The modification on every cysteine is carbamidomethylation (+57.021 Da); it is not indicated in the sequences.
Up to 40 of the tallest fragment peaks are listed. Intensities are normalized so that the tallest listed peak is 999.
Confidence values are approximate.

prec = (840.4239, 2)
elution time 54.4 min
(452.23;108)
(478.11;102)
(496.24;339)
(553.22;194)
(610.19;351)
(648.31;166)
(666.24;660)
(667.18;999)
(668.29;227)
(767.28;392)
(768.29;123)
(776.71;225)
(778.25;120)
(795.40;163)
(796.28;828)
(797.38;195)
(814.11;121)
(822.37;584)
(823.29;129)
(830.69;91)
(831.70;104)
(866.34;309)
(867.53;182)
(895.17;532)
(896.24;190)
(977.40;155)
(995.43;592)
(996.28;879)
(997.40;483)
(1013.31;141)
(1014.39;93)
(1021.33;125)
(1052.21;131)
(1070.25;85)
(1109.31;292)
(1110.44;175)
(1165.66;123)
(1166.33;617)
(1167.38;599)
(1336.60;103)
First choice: GAGTGGLGLTVEGPCEAK[Label:13C(6)] (confidence 99%)
PTMs: a heavy SILAC label on K18
Formula: C63[13C]6H116N20O26S
Theoretical neutral mass: 1678.8292 Da
Backbone bonds with an ion: 8 of 17
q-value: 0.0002
Fragment assignments: {"553.22": "b8-H2O", "610.19": "y5", "666.24": "b9-H2O", "667.18": "y6", "668.29": "y6 isotope", "767.28": "b10-H2O or y16-H2O^2", "778.25": "y7-H2O", "796.28": "y7", "797.38": "y7 isotope", "866.34": "b11-H2O", "867.53": "b11-H2O isotope", "895.17": "y8", "896.24": "y8 isotope", "995.43": "b12-H2O", "996.28": "y9", "997.40": "y9 isotope", "1013.31": "b12", "1014.39": "b12 isotope", "1052.21": "b13-H2O", "1070.25": "b13", "1109.31": "y10", "1110.44": "y10 isotope", "1166.33": "y11", "1336.60": "y13"}

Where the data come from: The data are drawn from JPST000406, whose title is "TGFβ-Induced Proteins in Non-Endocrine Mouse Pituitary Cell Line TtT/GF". The sample material stems from Mus musculus. Peptides were produced with trypsin as the protease. Instrument of acquisition: LTQ Orbitrap. Fragment m/z values are accurate only to about 0.5.